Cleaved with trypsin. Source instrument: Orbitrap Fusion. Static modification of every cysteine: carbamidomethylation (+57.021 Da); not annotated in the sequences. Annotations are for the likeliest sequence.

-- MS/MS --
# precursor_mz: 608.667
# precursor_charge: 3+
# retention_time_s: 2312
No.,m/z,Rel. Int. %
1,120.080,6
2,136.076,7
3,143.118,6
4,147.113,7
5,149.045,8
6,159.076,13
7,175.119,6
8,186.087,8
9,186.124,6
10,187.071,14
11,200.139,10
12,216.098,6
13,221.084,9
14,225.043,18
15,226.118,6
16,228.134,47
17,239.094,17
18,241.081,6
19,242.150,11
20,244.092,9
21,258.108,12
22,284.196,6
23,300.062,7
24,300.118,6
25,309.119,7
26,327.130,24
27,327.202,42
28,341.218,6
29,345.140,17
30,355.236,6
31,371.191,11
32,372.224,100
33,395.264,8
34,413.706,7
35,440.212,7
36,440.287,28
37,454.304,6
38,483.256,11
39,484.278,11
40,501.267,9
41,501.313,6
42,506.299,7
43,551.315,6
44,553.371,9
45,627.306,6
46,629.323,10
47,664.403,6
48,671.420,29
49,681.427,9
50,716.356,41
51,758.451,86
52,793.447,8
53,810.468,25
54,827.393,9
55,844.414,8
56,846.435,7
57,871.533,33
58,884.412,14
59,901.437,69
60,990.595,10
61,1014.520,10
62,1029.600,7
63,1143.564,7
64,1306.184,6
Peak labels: y1 = 147.113; y4 = 372.224; y5 = 501.267; y6 = 629.323; y7 = 716.356; y8 = 844.414; y9 = 901.437; y10 = 1014.520; y11 = 1143.564; b2 = 228.134; b3 = 327.202; b4 = 440.287; b5 = 553.371; b6 = 681.427; b7 = 810.468; y5-18 = 483.256; y8-17 = 827.393; y8-18^2+ = 413.706; y9-17 = 884.412; y12-18^2+ = 627.306; b6-17 = 664.403; b7-17 = 793.447; a2 = 200.139; internal GQ = 186.087; internal QS = 216.098; internal PGA = 226.118; internal LQ = 242.150; internal QE = 258.108; internal SQE-18 = 327.130; internal SQE = 345.140; internal LLQ = 355.236; internal LQE = 371.191; internal VLLQ = 454.304; internal LLQE = 484.278
Assignment: LNVLLQEIGQSQEPGAK [99%]
Modified residues: none
Chemical formula: C79H134N22O27
Calculated monoisotopic mass: 1822.9789 Da
Intensity explained: 62%
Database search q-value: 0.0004